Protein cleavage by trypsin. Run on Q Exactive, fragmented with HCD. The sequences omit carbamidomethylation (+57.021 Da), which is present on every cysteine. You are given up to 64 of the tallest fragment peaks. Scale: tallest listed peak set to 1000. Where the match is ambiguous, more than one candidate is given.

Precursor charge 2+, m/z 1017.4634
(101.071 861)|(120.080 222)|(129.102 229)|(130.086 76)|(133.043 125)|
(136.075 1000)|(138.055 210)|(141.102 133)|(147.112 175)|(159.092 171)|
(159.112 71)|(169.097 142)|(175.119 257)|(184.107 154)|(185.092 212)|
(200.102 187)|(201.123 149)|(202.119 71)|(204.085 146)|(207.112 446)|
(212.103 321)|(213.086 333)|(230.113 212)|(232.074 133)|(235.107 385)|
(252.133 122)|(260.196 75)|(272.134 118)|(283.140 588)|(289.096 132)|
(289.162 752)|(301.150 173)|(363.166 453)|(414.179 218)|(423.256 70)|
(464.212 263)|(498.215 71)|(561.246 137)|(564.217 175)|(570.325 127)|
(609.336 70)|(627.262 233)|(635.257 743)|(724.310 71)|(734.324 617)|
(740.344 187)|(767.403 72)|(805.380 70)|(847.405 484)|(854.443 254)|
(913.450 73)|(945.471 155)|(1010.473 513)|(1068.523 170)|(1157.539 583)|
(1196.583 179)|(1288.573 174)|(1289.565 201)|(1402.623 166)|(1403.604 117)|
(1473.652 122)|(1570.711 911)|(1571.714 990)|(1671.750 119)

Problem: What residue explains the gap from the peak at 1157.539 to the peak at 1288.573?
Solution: Subtraction gives 131.034, which matches the residue mass of methionine (M) (131.040).

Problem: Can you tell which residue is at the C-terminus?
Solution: R = arginine.

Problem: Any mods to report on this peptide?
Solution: None to report.

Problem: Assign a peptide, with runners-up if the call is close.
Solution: YAQTPANMFYIVACDNR
Estimated confidence: 0.99
Competing matches: nothing close

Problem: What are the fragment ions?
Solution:
imm. Q: 101.071
imm. F: 120.080
imm. C(cam): 133.043
imm. Y: 136.075
int. PA-CO: 141.102
int. PA: 169.097
y1: 175.119
int. AQ: 200.102
int. QT-CO: 202.119
a2: 207.112
int. QT-H2O: 212.103
int. QT: 230.113
int. AC: 232.074
b2: 235.107
y2-NH3: 272.134
int. PAN: 283.140
y2: 289.162
int. AQT: 301.150
b3: 363.166
int. PANM: 414.179
b4: 464.212
int. PANMF: 561.246
y4: 564.217
y5: 635.257
int. PANMFY: 724.310
y6: 734.324
y7: 847.405
y8: 1010.473
y9: 1157.539
y10: 1288.573
y10 13C: 1289.565
y11: 1402.623
y12: 1473.652
y13: 1570.711
y13 13C: 1571.714
y14: 1671.750

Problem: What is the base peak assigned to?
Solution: The ion imm. Y gives the peak at m/z 136.075; it corresponds to the immonium ion of tyrosine.